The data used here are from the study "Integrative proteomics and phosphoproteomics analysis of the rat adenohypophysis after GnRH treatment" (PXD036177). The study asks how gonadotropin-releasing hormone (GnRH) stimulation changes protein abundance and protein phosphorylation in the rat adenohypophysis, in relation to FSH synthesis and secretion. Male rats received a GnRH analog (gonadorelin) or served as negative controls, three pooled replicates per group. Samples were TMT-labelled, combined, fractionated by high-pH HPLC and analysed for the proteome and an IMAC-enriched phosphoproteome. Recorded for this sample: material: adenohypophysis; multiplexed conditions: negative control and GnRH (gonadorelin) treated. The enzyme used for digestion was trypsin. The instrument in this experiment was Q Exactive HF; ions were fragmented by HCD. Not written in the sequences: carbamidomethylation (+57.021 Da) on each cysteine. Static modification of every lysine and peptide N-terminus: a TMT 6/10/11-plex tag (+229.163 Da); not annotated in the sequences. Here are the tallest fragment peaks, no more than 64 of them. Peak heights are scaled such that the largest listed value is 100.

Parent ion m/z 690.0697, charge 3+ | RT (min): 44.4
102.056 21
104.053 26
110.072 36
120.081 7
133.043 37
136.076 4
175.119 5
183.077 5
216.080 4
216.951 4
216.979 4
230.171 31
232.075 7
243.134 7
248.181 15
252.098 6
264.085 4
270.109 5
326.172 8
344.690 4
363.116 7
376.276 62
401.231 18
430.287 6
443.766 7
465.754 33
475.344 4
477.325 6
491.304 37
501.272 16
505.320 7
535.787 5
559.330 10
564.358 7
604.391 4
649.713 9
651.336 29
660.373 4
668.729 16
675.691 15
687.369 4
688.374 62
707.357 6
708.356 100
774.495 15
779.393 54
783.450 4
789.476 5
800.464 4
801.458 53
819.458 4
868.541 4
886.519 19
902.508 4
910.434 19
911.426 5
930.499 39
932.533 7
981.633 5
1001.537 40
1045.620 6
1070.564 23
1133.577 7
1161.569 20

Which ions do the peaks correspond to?
y1 +K = 376.276, y2 +E = 505.320, y3 +V = 604.391, y5 +GQ = 789.476, y6 +P = 886.519, y6(2+) = 443.766, b2 +LS = 430.287, b5 +M[+15.9949]LE = 819.458, b6 +I = 932.533, b7 +I = 1045.620, b6-CH4SO = 868.541, imm E = 102.056, imm M = 104.053, imm H = 110.072, cleaved tag = 230.171

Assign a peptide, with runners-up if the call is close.
LSM[+15.9949]LEIIHPGQVEK (confidence 99%)
Probably co-isolated: TVEEIEACMAGCDK, charge 3, m/z 691.00; its peaks: y2 = 491.304, b3 = 559.330, y3 = 651.336, b4 = 688.374, y4 = 708.356, y5 = 779.393, b5 = 801.458, y6 = 910.434, b6 = 930.499, b7 = 1001.537, b8 = 1161.569